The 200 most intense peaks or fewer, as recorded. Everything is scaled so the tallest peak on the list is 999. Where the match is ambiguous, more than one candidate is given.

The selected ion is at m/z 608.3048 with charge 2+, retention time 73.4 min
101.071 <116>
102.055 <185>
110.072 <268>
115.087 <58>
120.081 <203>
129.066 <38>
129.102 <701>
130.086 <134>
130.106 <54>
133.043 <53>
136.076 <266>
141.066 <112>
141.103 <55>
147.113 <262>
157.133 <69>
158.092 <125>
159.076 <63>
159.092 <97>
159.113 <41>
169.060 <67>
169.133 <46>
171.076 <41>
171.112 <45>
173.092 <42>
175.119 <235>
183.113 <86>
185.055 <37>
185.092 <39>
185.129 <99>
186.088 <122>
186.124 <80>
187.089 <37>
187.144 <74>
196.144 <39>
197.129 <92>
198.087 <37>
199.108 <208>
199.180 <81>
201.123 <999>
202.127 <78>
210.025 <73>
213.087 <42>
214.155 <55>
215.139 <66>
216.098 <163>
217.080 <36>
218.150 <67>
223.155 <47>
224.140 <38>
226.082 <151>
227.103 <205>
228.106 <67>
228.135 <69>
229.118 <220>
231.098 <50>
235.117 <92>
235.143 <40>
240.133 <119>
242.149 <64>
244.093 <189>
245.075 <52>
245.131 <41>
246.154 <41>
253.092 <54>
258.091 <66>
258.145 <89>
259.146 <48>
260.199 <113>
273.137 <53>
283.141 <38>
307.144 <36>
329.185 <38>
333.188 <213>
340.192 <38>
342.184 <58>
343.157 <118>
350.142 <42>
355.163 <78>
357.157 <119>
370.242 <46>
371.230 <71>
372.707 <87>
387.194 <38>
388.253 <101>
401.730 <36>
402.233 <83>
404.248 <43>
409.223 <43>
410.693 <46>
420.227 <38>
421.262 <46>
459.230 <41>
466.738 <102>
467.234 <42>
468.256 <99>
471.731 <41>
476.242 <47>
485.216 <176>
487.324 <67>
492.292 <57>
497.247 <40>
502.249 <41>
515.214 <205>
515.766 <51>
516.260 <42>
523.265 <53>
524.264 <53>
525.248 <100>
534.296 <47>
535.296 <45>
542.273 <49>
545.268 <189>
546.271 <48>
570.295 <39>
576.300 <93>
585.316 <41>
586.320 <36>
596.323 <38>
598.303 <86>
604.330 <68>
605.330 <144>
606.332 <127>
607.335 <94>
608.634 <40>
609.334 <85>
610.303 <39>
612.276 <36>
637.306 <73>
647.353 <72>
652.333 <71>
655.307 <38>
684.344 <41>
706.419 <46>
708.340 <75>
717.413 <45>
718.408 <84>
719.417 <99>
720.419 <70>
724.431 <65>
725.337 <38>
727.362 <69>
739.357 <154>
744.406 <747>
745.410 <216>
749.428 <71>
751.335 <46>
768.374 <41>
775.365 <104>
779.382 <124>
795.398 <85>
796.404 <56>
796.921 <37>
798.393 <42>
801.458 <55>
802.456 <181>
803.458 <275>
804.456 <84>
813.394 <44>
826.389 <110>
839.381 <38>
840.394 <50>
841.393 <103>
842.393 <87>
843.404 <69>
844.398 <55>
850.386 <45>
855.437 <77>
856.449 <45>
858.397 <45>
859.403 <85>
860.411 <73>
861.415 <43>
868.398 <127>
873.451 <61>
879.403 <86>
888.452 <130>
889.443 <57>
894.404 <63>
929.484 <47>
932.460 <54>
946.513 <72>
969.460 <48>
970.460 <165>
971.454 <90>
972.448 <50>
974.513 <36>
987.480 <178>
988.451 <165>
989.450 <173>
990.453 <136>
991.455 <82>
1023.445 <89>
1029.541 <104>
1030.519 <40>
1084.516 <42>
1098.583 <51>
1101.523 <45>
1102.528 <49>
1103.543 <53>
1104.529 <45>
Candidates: {"DINEPC(+57.02)VQLK": "99%"}
Modified residues: carbamidomethylation on C6 | Formula: C51H86N14O18S | Calculated monoisotopic mass: 1214.5965 Da | Share of listed intensity explained: 28% | Backbone bonds with an ion: 8 of 9 | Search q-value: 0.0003
Ion assignments: imm. Q at 101.071 | imm. E at 102.055 | y1-H2O at 129.102 | y1-NH3 at 130.086 | y1-H2O isotope at 130.106 | imm. C(cam) at 133.043 | y1 at 147.113 | a2 at 201.123 | a2 isotope at 202.127 | b2 at 229.118 | y2 at 260.199 | b3 at 343.157 | internal PC(+57.02)V at 357.157 | y3-H2O at 370.242 | y3-NH3 at 371.230 | y6^2 at 372.707 | y3 at 388.253 | internal PC(+57.02)VQ at 485.216 | y4 at 487.324 | y9-NH3^2 at 542.273 | internal PC(+57.02)VQL at 598.303 | y5 at 647.353 | y6 at 744.406 | y6 isotope at 745.410 | y7-H2O at 855.437 | y7 at 873.451 | y8-NH3 at 970.460
Apparently also in the isolation window: QLYHPEQLITGKEDAANNYAR, 4+, precursor 608.55. Ions: y1 at 175.119 | b2 at 242.149 | y2 at 246.154 | y4 at 523.265 | y5 at 637.306 | y6 at 708.340 | y7 at 779.382 | y8 at 894.404 | y9 at 1023.445

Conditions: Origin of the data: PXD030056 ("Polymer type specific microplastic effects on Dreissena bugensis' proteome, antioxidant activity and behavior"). organism=Dreissena rostriformis bugensis. Sample details: material: digestive gland. Proteins were proteolysed with trypsin. The instrument used was Q Exactive HF-X.